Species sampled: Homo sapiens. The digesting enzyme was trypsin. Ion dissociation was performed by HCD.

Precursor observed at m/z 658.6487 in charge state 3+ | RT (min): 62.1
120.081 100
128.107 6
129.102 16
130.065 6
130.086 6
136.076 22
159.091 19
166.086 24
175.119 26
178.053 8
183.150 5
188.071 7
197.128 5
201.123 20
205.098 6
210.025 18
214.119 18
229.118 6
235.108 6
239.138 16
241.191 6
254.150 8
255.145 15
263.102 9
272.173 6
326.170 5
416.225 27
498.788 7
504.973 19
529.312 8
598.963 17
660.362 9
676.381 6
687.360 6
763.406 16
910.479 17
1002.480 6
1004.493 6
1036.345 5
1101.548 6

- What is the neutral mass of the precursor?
  By the relation M = (m/z − 1.00728) × 3, M is 1972.924 Da.

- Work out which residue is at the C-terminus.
  It is arginine (R).

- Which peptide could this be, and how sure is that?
  FDEPLDM[Oxidation]SLFSFIGSPR
Match probability: 0.99

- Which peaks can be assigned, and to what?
  F immonium	120.081
y1	175.119
int(SL)	201.123
int(LD)	229.118
a2	235.108
y2-NH3	255.145
b2	263.102
y2	272.173
int(PLD)	326.170
y4	416.225
y5	529.312
y6	676.381
y7	763.406
y8	910.479

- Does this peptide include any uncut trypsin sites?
  Count: 0.